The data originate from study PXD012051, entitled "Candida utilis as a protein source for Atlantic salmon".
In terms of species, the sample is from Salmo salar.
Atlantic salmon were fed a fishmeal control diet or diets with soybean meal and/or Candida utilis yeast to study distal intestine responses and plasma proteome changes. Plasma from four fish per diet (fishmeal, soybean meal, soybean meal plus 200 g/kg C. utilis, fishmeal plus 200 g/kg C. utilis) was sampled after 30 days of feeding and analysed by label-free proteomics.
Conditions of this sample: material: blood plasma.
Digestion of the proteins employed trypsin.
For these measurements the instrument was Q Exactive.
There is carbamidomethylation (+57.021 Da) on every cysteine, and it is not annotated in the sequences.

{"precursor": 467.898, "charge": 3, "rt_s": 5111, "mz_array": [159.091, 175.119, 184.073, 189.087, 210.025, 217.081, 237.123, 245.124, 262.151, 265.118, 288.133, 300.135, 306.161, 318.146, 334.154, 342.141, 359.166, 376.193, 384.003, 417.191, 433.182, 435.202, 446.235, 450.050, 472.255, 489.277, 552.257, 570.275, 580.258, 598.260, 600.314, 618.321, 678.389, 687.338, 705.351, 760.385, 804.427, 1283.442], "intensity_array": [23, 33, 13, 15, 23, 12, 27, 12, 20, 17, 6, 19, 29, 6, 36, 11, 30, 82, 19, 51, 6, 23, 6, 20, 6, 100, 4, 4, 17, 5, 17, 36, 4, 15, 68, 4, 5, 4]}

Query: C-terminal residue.
Arginine, written R.

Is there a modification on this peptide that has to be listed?
Modifications to report: none.

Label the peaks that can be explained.
175.119,y1 +R
262.151,y2 +S
376.193,y3 +N
489.277,y4 +I
618.321,y5 +E
705.351,y6 +S
804.427,y7 +V
334.154,b2 +FW
435.202,b3 +T
598.260,b4 +Y
245.124,y2-NH3
359.166,y3-NH3
472.255,y4-NH3
600.314,y5-H2O
687.338,y6-H2O
417.191,b3-H2O
580.258,b4-H2O
306.161,a2
189.087,SE-CO internal
217.081,SE internal
237.123,TY-CO internal
265.118,TY internal
288.133,WT internal
159.091,Imm-W

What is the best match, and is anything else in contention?
FWTYVSEINSR
Match confidence: very strong
Also possible: none close

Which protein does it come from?
Apolipoprotein Eb (LOC106605689, A0A1S3RXT3), residues 79 to 89 (shared; other genes: 1).